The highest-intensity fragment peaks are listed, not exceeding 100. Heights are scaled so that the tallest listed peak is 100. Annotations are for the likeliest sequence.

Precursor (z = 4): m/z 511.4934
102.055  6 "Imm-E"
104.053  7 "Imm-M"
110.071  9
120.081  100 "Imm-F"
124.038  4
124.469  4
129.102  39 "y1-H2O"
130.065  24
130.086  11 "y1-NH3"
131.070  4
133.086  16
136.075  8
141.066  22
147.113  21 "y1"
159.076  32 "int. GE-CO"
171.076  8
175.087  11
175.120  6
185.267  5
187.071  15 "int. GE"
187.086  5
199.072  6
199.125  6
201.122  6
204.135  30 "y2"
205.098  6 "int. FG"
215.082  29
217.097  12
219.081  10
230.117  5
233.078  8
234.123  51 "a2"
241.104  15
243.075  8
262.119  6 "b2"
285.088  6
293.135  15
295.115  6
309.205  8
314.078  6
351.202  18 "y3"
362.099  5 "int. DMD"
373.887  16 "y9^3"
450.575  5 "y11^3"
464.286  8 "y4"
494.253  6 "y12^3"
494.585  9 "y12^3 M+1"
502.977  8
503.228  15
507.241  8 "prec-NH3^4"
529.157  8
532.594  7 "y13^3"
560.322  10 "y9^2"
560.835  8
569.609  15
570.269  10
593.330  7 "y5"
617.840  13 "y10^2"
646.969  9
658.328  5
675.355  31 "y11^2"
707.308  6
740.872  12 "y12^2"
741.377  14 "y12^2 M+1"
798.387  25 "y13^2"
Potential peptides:
* NFGEDMDDERLKELFGK (0.99)
Molecular formula: C88H135N23O31S
Error: +1.5 ppm
Backbone bonds with an ion: 11 of 16
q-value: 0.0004
From protein: Polyadenylate-binding protein 1 (Pabpc1, P29341)
Location: 197-213
Residues whose order the peaks leave open: N1-F2, G3-E4, E9-K12

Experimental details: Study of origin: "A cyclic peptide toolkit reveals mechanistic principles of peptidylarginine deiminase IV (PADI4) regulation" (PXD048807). Source species: Mus musculus. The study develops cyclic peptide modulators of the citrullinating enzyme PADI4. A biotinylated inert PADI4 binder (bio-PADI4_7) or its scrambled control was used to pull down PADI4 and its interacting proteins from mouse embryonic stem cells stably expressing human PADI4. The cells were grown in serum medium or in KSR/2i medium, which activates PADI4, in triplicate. Recorded for this sample: strain: E14 mouse embryonic stem cells; material: cell lysate; genotype: stable expression of human PADI4; extract: cyclic peptide pull-down. Peptides were generated by digestion with trypsin. Data were collected with HCD fragmentation on Q Exactive.